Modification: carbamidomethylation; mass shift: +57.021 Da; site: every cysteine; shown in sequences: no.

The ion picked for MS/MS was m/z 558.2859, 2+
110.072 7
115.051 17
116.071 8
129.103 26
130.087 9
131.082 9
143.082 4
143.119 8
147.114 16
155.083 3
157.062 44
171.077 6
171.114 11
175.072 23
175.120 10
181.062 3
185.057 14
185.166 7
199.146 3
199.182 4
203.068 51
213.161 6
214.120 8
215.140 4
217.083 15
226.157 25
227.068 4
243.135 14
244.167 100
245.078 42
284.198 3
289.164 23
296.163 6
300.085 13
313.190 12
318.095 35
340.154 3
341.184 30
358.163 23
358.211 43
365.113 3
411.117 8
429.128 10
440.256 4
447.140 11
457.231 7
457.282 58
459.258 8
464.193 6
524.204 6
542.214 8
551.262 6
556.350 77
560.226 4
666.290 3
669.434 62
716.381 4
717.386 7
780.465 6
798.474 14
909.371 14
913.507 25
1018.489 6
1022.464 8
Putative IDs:
#1 SDDELVVNPK	0.99
Formula: C47H78N12O19
Precursor error: +5.9 ppm
Cleavages seen: 8 of 9
Source protein: GATOR1 complex protein DEPDC5 (DEPDC5, O75140)
Location: 19-28
Taxon: Homo sapiens
Neutral mass: 1114.557 Da
Marked peaks: 147.114 y1, 244.167 y2, 358.211 y3, 457.282 y4, 556.350 y5, 669.434 y6, 798.474 y7, 913.507 y8, 203.068 b2, 318.095 b3, 447.140 b4, 560.226 b5, 129.103 y1-H2O, 130.087 y1-NH3, 226.157 y2-H2O, 341.184 y3-NH3, 440.256 y4-NH3, 780.465 y7-H2O, 185.057 b2-H2O, 300.085 b3-H2O, 429.128 b4-H2O, 542.214 b5-H2O, 175.072 a2, 185.166 int. LV-CO, 199.146 int. VV, 213.161 int. LV, 214.120 int. VN, 215.140 int. EL-CO, 217.083 int. DE-CO, 227.068 int. DE-H2O, 243.135 int. EL, 245.078 int. DE, 313.190 int. VVN, 340.154 int. DEL-H2O, 358.163 int. DEL, 457.231 int. DELV

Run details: The sample is from Homo sapiens. Precursors were fragmented using HCD.